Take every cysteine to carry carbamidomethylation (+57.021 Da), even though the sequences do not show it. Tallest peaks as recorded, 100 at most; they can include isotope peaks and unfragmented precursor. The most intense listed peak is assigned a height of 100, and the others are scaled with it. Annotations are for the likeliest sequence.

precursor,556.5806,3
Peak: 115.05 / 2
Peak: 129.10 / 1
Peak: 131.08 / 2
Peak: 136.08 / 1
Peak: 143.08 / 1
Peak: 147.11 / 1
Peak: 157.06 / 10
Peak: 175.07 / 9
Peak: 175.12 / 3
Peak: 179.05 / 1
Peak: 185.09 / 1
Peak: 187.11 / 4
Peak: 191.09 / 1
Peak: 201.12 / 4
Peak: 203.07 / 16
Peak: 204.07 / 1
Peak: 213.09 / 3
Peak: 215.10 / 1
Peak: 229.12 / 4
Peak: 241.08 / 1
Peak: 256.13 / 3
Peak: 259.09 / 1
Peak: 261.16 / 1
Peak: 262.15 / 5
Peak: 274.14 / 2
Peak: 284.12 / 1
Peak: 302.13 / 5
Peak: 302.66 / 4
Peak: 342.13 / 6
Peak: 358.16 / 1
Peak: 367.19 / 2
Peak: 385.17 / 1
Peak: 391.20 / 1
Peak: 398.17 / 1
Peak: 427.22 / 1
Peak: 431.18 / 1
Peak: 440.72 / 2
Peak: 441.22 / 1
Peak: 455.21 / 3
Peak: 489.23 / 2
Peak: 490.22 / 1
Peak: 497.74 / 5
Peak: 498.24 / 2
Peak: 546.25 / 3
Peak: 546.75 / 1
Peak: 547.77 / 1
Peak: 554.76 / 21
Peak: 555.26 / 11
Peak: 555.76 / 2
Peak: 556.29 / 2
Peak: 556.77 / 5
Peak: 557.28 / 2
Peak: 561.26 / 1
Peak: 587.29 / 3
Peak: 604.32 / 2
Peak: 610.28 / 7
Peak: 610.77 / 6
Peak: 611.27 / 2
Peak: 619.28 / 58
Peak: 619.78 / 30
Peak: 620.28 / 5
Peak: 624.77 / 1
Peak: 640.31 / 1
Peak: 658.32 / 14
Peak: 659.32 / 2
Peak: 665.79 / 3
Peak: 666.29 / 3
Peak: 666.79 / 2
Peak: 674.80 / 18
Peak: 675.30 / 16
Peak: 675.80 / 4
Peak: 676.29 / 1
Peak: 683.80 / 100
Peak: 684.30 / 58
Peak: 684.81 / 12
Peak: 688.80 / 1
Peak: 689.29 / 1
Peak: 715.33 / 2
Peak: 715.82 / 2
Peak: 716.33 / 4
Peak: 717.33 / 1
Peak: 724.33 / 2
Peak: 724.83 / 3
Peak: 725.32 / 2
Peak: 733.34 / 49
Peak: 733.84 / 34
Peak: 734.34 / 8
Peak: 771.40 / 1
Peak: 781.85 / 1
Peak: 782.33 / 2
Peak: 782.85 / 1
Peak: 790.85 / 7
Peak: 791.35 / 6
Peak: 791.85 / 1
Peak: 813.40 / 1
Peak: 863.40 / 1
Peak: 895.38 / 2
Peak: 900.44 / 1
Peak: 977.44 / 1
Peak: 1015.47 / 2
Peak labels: 175.12 = y_1, 262.15 = y_2, 391.20 = y_3, 604.32 = y_5, 302.66 = y_5²⁺, 367.19 = y_6²⁺, 440.72 = y_7²⁺, 497.74 = y_8²⁺, 554.76 = y_9²⁺, 619.28 = y_10²⁺, 683.80 = y_11²⁺, 733.34 = y_12²⁺, 790.85 = y_13²⁺, 203.07 = b_2, 302.13 = b_3, 431.18 = b_4, 587.29 = y_5-NH3, 716.33 = y_6-NH3, 863.40 = y_7-NH3, 977.44 = y_8-NH3, 489.23 = y_8-NH3²⁺, 546.25 = y_9-NH3²⁺, 610.28 = y_10-H2O²⁺, 674.80 = y_11-H2O²⁺, 724.33 = y_12-H2O²⁺, 724.83 = y_12-NH3²⁺, 781.85 = y_13-H2O²⁺, 782.33 = y_13-NH3²⁺, 284.12 = b_3-H2O, 175.07 = a_2, 274.14 = a_3, 187.11 = internal DV-CO, 201.12 = internal VE-CO, 215.10 = internal DV, 229.12 = internal VE, 241.08 = internal EE-H2O, 259.09 = internal EE, 204.07 = b_2 iso1, 441.22 = y_7²⁺ iso1, 498.24 = y_8²⁺ iso1, 546.75 = y_9-NH3²⁺ iso1, 555.26 = y_9²⁺ iso1, 555.76 = y_9²⁺ iso2, 610.77 = y_10-H2O²⁺ iso1, 611.27 = y_10-H2O²⁺ iso2, 619.78 = y_10²⁺ iso1, 620.28 = y_10²⁺ iso2, 675.30 = y_11-H2O²⁺ iso1, 675.80 = y_11-H2O²⁺ iso2, 684.30 = y_11²⁺ iso1, 684.81 = y_11²⁺ iso2, 717.33 = y_6-NH3 iso1, 725.32 = y_12-NH3²⁺ iso1, 733.84 = y_12²⁺ iso1, 734.34 = y_12²⁺ iso2, 791.35 = y_13²⁺ iso1, 791.85 = y_13²⁺ iso2
Peptide call: SDVEENNFEGRESR
Probability: 0.99
Modified residues: none
Elemental formula: C66H102N22O29
Calculated monoisotopic mass: 1666.7183 Da
Error: +1.0 ppm
Intensity explained: 86%
Cleavages seen: 12 of 13
Precursor neutral mass: 1666.720 Da
Residues whose order the peaks leave open: G10-R11

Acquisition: Sample details: run type: standard. Spectra were acquired by HCD fragmentation. Material: synthetic peptides.